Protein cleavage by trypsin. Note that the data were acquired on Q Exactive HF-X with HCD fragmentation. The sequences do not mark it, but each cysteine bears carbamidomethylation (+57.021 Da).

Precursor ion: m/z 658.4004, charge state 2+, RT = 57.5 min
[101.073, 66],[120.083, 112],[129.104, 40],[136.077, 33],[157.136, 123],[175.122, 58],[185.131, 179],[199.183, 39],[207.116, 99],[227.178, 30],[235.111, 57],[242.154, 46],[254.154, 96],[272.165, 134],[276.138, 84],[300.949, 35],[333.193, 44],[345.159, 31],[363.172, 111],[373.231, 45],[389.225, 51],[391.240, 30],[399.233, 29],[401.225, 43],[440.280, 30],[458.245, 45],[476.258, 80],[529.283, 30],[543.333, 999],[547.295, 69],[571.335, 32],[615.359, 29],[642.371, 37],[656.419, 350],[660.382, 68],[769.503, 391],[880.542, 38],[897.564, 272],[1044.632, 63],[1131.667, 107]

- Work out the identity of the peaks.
  101.073 = imm Q, 120.083 = imm F, 157.136 = a2, 175.122 = y1, 185.131 = b2, 199.183 = int LI-CO, 207.116 = int SF-CO, 227.178 = int LI, 235.111 = int SF, 242.154 = int QL, 254.154 = b3-H2O, 272.165 = b3, 276.138 = int FQ, 333.193 = y3, 345.159 = int SFQ-H2O, 363.172 = int SFQ, 389.225 = int FQL, 401.225 = b4-H2O, 440.280 = y8-H2O++, 476.258 = int SFQL, 529.283 = b5-H2O, 543.333 = y5, 547.295 = b5, 642.371 = b6-H2O, 656.419 = y6, 660.382 = b6, 769.503 = y7, 880.542 = y8-NH3, 897.564 = y8, 1044.632 = y9, 1131.667 = y10

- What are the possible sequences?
  LASFQLIPISAR, probability 99%

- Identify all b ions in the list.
  b2, b3, b5 and b6.

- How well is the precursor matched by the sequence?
  Against the calculated m/z of 658.3903, the error is +15.4 ppm.